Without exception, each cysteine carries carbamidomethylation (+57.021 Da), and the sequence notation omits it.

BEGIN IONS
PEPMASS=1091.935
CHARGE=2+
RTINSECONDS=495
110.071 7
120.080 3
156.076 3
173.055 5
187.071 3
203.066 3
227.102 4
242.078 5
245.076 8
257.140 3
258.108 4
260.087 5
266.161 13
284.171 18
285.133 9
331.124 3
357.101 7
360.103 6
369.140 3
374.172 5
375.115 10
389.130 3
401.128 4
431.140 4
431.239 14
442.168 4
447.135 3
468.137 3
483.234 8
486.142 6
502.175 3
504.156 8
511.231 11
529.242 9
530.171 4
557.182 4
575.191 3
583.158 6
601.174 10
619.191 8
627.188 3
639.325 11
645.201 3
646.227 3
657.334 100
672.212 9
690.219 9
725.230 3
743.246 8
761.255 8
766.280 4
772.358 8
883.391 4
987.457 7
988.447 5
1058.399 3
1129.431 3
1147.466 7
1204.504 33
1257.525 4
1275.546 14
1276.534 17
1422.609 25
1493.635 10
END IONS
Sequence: DGSDEDAAFAGCSQDPEFHK - confident
Mods: only the fixed ones | Elemental formula: C90H127N25O37S | Share of listed intensity explained: 82% | Observed mass: 2181.855 Da | Residues the ladder does not order: D1-G2, S13-Q14, P16-E17, H19-K20
Identified fragments: 284.17 y2, 431.24 y3, 657.33 y5, 772.36 y6, 987.46 y8, 1147.47 y9, 1204.50 y10, 1275.55 y11, 1422.61 y12, 1493.64 y13, 173.06 b2, 260.09 b3, 375.12 b4, 504.16 b5, 619.19 b6, 690.22 b7, 761.26 b8, 266.16 y2-18, 639.33 y5-18, 883.39 y7-17, 1257.53 y11-18, 242.08 b3-18, 357.10 b4-18, 486.14 b5-18, 601.17 b6-18, 672.21 b7-18, 743.25 b8-18, 187.07 int DA, 203.07 int SD, 227.10 int PE, 245.08 int DE, 257.14 int FH-28, 258.11 int DAA, 285.13 int FH, 331.12 int SQD, 360.10 int DED, 374.17 int PEF, 389.13 int GSDE, 431.14 int DEDA, 447.14 int SDED, 511.23 int PEFH, 110.07 imm. H, 120.08 imm. F

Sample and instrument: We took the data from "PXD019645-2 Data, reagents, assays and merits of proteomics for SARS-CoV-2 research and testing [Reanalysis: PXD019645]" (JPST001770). The proteins were cleaved with trypsin. The measurements were made on Orbitrap Fusion Lumos.